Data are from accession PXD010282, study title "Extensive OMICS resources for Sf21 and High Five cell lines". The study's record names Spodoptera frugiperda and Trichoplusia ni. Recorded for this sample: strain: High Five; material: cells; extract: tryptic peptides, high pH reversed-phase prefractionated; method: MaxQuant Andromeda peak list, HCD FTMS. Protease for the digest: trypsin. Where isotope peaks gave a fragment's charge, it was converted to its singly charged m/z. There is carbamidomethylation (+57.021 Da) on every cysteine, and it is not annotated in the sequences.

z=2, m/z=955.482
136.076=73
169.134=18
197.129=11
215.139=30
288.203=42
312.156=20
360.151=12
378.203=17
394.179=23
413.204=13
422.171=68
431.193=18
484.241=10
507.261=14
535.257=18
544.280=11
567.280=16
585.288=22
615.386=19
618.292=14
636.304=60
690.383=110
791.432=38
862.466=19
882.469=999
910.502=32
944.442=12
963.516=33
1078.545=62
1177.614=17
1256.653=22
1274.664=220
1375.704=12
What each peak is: 690.383 y6; 791.432 y7; 862.466 y8; 963.516 y9; 1078.545 y10; 1177.614 y11; 1274.664 y12; 1375.704 y13; 422.171 b3; 535.257 b4; 636.304 b5; 1256.653 y12-H2O; 618.292 b5-H2O; 394.179 a3; 507.261 a4; 312.156 PVD internal; 378.203 YLT internal; 413.204 TPVD internal; 431.193 PFDA internal; 484.241 PVDTA internal; 544.280 PFDAL internal; 585.288 PVDTAT internal; 136.076 immonium Y
Putative peptide: [Gln->pyro-Glu]-QFYLTPVDTATPFDALK (prob. 0.99)
Matched intensity: 43% | Cleavages seen: 9 of 16 | Protein match: Large ribosomal subunit protein mL50 (LOC113508802, A0A7E5X3E0) | Protein positions: 114-130 | Protein's organism: Trichoplusia ni | Observed mass: 1908.949 Da | Residues whose order the peaks leave open: Q1-Y3, P12-K17